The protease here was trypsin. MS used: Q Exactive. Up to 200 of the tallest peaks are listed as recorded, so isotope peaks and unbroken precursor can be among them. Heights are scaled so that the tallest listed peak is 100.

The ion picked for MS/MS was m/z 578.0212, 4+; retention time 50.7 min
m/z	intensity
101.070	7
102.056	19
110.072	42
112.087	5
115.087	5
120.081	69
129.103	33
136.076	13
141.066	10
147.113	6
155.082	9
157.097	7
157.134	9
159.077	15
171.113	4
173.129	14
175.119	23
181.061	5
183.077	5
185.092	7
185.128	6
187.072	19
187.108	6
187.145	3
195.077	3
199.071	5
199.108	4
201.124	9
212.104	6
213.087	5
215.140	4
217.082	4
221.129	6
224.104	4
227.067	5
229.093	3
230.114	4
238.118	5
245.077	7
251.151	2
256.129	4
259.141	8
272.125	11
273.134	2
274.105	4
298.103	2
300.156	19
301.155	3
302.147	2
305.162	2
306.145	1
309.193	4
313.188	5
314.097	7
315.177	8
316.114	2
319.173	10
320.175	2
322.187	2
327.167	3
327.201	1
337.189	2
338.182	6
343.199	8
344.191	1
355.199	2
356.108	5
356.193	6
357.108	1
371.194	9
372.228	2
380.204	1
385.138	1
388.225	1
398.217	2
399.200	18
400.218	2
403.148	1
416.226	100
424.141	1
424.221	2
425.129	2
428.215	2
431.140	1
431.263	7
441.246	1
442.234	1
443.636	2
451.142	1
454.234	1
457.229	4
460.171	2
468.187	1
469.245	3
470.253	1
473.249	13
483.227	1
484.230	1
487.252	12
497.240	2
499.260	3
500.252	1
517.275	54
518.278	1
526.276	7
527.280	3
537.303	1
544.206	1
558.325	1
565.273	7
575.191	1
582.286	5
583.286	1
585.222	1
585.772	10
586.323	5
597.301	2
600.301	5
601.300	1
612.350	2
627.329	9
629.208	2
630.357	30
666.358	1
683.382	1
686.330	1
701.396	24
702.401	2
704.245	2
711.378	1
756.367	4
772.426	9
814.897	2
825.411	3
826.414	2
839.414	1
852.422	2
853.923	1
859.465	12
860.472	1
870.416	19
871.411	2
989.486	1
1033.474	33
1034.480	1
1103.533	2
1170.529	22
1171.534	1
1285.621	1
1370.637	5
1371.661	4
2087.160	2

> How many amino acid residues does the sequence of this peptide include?
Residues: 23.

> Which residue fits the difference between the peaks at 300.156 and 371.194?
Spacing 71.038 -> alanine (A), residue mass 71.037.

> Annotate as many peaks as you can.
175.119  y1 +R
319.173  y3 +SG
416.226  y4 +P
517.275  y5 +T
259.141  y5²⁺
630.357  y6 +I
701.396  y7 +A
772.426  y8 +A
859.465  y9 +S
1103.533  y11 +DE
187.072  b2 +AD
300.156  b3 +I
371.194  b4 +A
600.301  b6 +QT
302.147  y3-NH3
398.217  y4-H2O
399.200  y4-NH3
500.252  y5-NH3
612.350  y6-H2O
683.382  y7-H2O
582.286  b6-H2O
159.077  a2
343.199  a4
157.097  internal-PS-CO
157.134  internal-IA-CO
171.113  internal-TP-CO
185.092  internal-PS
185.128  internal-IA
187.145  internal-IT-CO
199.071  internal-ES-H2O
199.108  internal-TP
212.104  internal-QT-H2O
215.140  internal-IT
217.082  internal-ES
227.067  internal-ED-H2O
230.114  internal-QT
245.077  internal-ED
274.105  internal-SGE
298.103  internal-GEE-H2O
306.145  internal-TFG
313.188  internal-IAQ
316.114  internal-GEE
403.148  internal-SGEE
428.215  internal-DIAQ
431.140  internal-GEED
101.070  imm. Q
102.056  imm. E
112.087  imm. R-NH3
120.081  imm. F
320.175  y3 iso1
518.278  y5 iso1
583.286  b6-H2O iso1
601.300  b6 iso1
702.401  y7 iso1
860.472  y9 iso1

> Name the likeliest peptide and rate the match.
ADIAQTFGSGEEDESAAITPSGR 0.99
Probably mixed in: SKGVDVPGTVSIHYNETGFFR, 4+, precursor 578.30. Ions: y2 322.187, b4 372.228, b5 487.252, y4 526.276, b6 586.323, y5 627.329, y6 756.367, y7 870.416, y8 1033.474, y9 1170.529